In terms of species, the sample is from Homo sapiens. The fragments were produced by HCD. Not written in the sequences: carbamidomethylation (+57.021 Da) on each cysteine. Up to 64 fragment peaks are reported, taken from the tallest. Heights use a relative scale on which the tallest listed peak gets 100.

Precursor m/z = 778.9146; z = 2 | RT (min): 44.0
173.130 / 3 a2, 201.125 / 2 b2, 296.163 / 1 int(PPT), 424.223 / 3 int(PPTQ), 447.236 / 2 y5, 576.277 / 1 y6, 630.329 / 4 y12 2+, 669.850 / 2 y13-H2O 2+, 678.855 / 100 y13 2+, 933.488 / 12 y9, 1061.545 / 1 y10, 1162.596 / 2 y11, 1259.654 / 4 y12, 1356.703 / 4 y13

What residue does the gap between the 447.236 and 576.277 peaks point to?
That is a gap of 129.041, so it matches glutamate (E) (residue mass 129.043).

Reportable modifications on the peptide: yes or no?
Negative.

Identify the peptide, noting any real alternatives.
1. TVPPTQPFLEGGGTR [confident]

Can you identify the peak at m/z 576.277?
m/z 576.277 is labelled y6, which refers to the last 6 residues (EGGGTR), charge 1+.